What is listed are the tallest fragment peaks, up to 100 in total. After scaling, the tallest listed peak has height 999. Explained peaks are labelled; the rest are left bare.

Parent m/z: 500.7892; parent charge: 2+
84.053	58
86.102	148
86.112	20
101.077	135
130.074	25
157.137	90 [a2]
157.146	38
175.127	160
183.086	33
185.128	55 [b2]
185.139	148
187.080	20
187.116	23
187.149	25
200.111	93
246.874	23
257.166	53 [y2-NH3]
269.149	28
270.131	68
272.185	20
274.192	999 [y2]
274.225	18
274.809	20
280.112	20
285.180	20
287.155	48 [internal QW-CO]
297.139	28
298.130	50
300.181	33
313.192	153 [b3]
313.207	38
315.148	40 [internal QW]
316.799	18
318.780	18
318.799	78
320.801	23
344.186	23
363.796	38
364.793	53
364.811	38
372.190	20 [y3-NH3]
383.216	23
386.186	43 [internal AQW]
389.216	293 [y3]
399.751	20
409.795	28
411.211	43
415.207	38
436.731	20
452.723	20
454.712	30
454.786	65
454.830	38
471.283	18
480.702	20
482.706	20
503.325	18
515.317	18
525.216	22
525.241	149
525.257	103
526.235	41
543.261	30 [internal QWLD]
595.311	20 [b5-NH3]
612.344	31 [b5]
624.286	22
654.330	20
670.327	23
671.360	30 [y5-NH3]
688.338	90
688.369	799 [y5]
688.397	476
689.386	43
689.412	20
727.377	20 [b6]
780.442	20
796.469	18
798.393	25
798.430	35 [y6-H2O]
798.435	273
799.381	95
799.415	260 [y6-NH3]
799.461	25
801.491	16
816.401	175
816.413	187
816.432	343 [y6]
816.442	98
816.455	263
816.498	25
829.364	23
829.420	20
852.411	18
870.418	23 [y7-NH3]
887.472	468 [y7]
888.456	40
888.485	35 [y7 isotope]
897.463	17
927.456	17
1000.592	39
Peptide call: LAQWLDVR
Posterior probability: 98%
Molecular formula: C46H73N13O12 | Calculated monoisotopic mass: 999.5502 Da | Error: +13.7 ppm | Cleavages seen: 5 of 7 | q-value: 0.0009 | Residues whose order the peaks leave open: W4-L5, V7-R8

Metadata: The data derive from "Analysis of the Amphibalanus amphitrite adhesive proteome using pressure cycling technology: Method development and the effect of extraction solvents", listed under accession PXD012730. The sample under study is from Amphibalanus amphitrite. Conditions of this sample: material: adhesive (gummy glue). The protease used was trypsin. These spectra were measured on TripleTOF 5600.